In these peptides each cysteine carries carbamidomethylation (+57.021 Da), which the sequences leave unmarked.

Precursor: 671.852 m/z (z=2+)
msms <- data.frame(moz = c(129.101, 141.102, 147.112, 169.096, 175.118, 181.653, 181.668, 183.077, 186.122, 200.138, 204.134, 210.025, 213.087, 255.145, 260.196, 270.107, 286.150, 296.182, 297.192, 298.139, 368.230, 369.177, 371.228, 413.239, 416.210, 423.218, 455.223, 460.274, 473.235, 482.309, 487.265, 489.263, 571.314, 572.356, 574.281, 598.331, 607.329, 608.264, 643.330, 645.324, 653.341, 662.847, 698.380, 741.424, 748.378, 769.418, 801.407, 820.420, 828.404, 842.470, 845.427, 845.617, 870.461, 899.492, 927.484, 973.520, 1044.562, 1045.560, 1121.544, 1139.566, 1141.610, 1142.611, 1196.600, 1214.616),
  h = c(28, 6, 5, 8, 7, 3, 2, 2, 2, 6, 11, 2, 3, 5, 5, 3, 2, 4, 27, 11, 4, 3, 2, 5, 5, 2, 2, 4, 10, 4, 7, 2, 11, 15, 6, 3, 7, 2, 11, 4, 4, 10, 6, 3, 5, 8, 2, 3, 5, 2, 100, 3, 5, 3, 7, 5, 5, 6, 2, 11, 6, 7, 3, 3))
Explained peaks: 147.112 -> y1 +K, 204.134 -> y2 +G, 416.210 -> y4 +PD, 473.235 -> y5 +G, 574.281 -> y6 +T, 645.324 -> y7 +A, 607.329 -> y12^2, 286.150 -> b2 +ER, 698.380 -> b6, 769.418 -> b7 +A, 870.461 -> b8 +T, 927.484 -> b9 +G, 1139.566 -> b11 +PD, 129.101 -> y1-H2O, 186.122 -> y2-H2O, 455.223 -> y5-H2O, 741.424 -> a7, 842.470 -> a8, 899.492 -> a9, 662.847 -> parent-H2O^2, 270.107 -> GPD internal, 413.239 -> ELGL internal
Matches:
  ERELGLATGPDGK (99%)
Elemental formula: C56H95N17O21
Intensity explained: 31%
Cleavages seen: 8 of 12
Protein's organism: Mycobacterium tuberculosis

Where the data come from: Biological source: Mycobacterium tuberculosis H37Rv. The proteins had been digested by trypsin. Acquired on Orbitrap Eclipse.